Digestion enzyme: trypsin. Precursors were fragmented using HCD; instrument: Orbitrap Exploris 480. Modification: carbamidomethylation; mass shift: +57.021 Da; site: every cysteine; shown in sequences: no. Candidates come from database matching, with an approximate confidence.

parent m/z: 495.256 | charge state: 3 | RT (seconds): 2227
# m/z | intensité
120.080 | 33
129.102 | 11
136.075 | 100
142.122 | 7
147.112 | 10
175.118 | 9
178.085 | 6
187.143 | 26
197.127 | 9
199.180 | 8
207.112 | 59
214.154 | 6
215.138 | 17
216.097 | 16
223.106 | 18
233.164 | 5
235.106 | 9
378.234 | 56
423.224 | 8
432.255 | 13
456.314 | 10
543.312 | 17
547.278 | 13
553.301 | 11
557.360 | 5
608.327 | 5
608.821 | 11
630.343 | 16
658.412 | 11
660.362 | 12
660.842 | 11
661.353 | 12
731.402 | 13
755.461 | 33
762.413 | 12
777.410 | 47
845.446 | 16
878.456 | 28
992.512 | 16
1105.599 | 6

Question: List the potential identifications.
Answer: YSQLFNALDKER
Certainty: 0.99
Runners-up: nothing close

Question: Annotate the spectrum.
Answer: Imm-F 120.080, Imm-Y 136.075, y1 175.118, int(SQ) 216.097, a2 223.106, y7(2+) 423.224, y3 432.255, y4 547.278, y9(2+) 553.301, y10-H2O(2+) 608.327, y10-NH3(2+) 608.821, y5 660.362, y11(2+) 660.842, y6 731.402, y7 845.446, y8 992.512, y9 1105.599

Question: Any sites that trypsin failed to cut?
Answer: 1; cleavage was missed after K10.

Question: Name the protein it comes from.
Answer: Intersectin-1 (itsn-1, A0A0K3AS36), residues 180 to 191.